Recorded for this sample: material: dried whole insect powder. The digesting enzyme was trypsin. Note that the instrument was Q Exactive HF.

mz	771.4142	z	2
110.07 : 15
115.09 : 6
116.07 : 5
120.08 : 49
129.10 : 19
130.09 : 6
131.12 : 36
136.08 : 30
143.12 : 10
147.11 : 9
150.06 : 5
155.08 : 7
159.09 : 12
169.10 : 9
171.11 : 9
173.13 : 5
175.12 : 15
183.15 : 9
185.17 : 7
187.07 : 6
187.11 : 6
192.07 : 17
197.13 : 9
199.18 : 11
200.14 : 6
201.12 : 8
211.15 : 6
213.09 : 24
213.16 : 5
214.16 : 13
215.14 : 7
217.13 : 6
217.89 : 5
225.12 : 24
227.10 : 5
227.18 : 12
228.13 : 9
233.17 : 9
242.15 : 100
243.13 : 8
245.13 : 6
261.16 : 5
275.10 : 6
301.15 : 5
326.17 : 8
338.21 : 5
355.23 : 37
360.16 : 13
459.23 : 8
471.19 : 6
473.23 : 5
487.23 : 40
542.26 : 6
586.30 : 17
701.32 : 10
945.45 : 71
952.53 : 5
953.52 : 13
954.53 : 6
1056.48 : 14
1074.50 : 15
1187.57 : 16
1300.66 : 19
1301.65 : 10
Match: LQLLEPFDVWD[Dehydrated]GK
Estimated confidence: strong, 90%
PTMs: dehydration on D11; Chemical formula: C74H108N16O20; Theoretical neutral mass: 1540.7926 Da; Mass error: +13.8 ppm; Share of listed intensity explained: 63%; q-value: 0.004; Protein match: Aconitate hydratase, mitochondrial (HERILL_LOCUS3096, A0A7R8UG22); Residues: 571-583
Peak labels:
110.07 : 15 ?
115.09 : 6 ?
116.07 : 5 ?
120.08 : 49 F immonium
129.10 : 19 y1-H2O
130.09 : 6 y1-NH3
131.12 : 36 ?
136.08 : 30 ?
143.12 : 10 ?
147.11 : 9 y1
150.06 : 5 ?
155.08 : 7 ?
159.09 : 12 W immonium
169.10 : 9 ?
171.11 : 9 ?
173.13 : 5 ?
175.12 : 15 ?
183.15 : 9 ?
185.17 : 7 ?
187.07 : 6 ?
187.11 : 6 y2-NH3
192.07 : 17 ?
197.13 : 9 ?
199.18 : 11 int LL-CO
200.14 : 6 ?
201.12 : 8 ?
211.15 : 6 ?
213.09 : 24 ?
213.16 : 5 ?
214.16 : 13 a2
215.14 : 7 int LE-CO
217.13 : 6 int PF-CO
217.89 : 5 ?
225.12 : 24 b2-NH3
227.10 : 5 int EP
227.18 : 12 int LL
228.13 : 9 ?
233.17 : 9 ?
242.15 : 100 b2
243.13 : 8 int LE
245.13 : 6 int PF
261.16 : 5 ?
275.10 : 6 ?
301.15 : 5 y3
326.17 : 8 ?
338.21 : 5 b3-NH3
355.23 : 37 b3
360.16 : 13 int PFD
459.23 : 8 int PFDV
471.19 : 6 ?
473.23 : 5 y8 2+
487.23 : 40 y4
542.26 : 6 ?
586.30 : 17 y5
701.32 : 10 y6
945.45 : 71 y8
952.53 : 5 ?
953.52 : 13 ?
954.53 : 6 ?
1056.48 : 14 y9-H2O
1074.50 : 15 y9
1187.57 : 16 y10
1300.66 : 19 y11
1301.65 : 10 ?